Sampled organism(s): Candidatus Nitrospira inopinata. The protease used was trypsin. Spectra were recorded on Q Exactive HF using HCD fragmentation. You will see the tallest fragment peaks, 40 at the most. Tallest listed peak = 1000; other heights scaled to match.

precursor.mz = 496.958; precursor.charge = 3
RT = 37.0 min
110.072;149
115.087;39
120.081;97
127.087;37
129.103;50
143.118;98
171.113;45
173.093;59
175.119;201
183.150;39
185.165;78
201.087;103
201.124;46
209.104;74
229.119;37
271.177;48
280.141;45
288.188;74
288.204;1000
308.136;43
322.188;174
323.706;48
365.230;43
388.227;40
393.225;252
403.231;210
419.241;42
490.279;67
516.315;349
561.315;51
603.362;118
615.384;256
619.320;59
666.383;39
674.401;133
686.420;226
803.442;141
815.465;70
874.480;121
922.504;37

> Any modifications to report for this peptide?
No modification to report.

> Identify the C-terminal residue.
R, arginine.

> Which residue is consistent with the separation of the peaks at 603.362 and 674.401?
Delta = 71.039; match: alanine (A) (residue mass 71.037).

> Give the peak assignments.
y1 +R 175.119
y2 +I 288.204
y3 +D 403.231
y4 +I 516.315
y5 +V 615.384
y6 +A 686.420
y7 +E 815.465
b3 +LAH 322.188
b4 +A 393.225
b5 +P 490.279
b6 +I 603.362
b7 +A 674.401
b8 +E 803.442
b9 +A 874.480
y2-NH3 271.177
a4 365.230
int(AV-CO) 143.118
int(AV) 171.113
int(AE-CO) 173.093
int(AE) 201.087
int(ID-CO) 201.124
int(AH) 209.104
int(ID) 229.119
int(AHA) 280.141
int(HAPI) 419.241
Imm-H 110.072

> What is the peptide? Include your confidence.
LAHAPIAEAVIDIR
Confidence: very high
Could also be: n/a